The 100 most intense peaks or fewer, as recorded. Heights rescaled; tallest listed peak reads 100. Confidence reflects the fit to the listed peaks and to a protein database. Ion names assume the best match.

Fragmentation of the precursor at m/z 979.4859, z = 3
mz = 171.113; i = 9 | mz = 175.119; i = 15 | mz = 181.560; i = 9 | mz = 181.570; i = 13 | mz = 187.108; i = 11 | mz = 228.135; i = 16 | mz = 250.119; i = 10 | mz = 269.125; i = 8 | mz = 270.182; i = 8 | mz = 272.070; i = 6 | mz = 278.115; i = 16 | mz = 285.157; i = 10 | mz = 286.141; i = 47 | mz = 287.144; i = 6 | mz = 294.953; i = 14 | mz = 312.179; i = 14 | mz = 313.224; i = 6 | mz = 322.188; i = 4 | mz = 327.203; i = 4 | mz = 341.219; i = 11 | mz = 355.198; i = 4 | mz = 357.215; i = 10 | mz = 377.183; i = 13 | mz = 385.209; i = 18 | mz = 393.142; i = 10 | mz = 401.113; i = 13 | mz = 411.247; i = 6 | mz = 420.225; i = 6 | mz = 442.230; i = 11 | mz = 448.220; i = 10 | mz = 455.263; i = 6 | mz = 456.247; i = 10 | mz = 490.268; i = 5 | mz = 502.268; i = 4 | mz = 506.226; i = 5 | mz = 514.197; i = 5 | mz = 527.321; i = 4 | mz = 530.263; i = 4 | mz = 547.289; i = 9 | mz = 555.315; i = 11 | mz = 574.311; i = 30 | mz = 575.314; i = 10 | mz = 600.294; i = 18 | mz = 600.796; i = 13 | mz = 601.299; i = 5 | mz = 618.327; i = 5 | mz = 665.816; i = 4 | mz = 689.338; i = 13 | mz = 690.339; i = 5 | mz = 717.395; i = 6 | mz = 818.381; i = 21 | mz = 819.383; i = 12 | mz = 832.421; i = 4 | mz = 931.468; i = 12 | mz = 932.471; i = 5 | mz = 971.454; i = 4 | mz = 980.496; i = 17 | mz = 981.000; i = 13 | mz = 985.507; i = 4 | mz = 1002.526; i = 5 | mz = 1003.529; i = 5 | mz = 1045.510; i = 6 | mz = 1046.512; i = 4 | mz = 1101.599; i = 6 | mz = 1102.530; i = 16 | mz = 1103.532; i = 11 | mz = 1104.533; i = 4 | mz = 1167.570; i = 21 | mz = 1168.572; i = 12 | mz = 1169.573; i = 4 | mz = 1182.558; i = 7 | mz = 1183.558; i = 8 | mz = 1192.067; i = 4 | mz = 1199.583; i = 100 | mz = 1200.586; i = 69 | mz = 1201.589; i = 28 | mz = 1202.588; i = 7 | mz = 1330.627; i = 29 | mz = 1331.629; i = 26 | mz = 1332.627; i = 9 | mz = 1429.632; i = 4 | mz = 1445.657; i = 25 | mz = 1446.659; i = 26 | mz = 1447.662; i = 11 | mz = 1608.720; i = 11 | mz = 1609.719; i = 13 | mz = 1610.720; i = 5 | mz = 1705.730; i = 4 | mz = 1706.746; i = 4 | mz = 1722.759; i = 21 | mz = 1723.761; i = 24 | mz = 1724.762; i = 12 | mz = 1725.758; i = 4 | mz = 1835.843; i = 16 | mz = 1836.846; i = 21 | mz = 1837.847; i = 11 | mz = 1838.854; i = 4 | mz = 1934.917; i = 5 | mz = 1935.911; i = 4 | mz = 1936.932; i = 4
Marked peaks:
175.119 y1 +R
312.179 y2 +H
411.247 y3 +V
574.311 y4 +Y
689.338 y5 +D
818.381 y6 +E
931.468 y7 +I
1045.510 y8 +N
1102.530 y9 +G
1199.583 y10 +P
600.294 y10(2+)
1330.627 y11 +M
665.816 y11(2+)
1445.657 y12 +D
1608.720 y13 +Y
1722.759 y14 +N
1835.843 y15 +I
1934.917 y16 +V
171.113 b2 +GI
286.141 b3 +D
385.209 b4 +V
555.315 b5 +K[+42.0106]
1002.526 b9
1101.599 b10 +V
1182.558 y10-NH3
1705.730 y14-NH3
985.507 b9-NH3
357.215 a4
527.321 a5
228.135 int. K[+42.0106]G
250.119 int. NY-CO
269.125 int. PGN
270.182 int. VK[+42.0106]
278.115 int. NY
285.157 int. GIN
327.203 int. VK[+42.0106]G
341.219 int. K[+42.0106]GI
377.183 int. NYV
393.142 int. NYD
442.230 int. DVK[+42.0106]G
448.220 int. GINY
455.263 int. K[+42.0106]GIN
490.268 int. INYV
506.226 int. INYD
287.144 b3 isotope
575.314 y4 isotope
600.796 y10(2+) isotope
601.299 y10(2+) 2nd isotope
690.339 y5 isotope
819.383 y6 isotope
932.471 y7 isotope
1003.529 b9 isotope
1046.512 y8 isotope
1103.532 y9 isotope
1104.533 y9 2nd isotope
1183.558 y10-NH3 isotope
1200.586 y10 isotope
1201.589 y10 2nd isotope
1202.588 y10 3rd isotope
1331.629 y11 isotope
1332.627 y11 2nd isotope
1446.659 y12 isotope
1447.662 y12 2nd isotope
1609.719 y13 isotope
1610.720 y13 2nd isotope
1706.746 y14-NH3 isotope
1723.761 y14 isotope
1724.762 y14 2nd isotope
1725.758 y14 3rd isotope
1836.846 y15 isotope
1837.847 y15 2nd isotope
1838.854 y15 3rd isotope
1935.911 y16 isotope
Top hit: GIDVK[+42.0106]GINYVINYDMPGNIEDYVHR
Probability: 99%
Modified residues: acetylation on K5 | Monoisotopic mass: 2935.4174 Da | Protein match: ATP-dependent RNA helicase DBP2 (DBP2, P24783) | Location: 423-447 | Species: Saccharomyces cerevisiae | Precursor neutral mass: 2935.436 Da

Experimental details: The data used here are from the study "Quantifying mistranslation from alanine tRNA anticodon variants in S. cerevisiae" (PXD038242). Sample species: Saccharomyces cerevisiae. Recorded for this sample: material: cells; medium: medium lacking leucine and uracil. The proteins were cleaved with trypsin. Acquisition: HCD on Orbitrap Eclipse.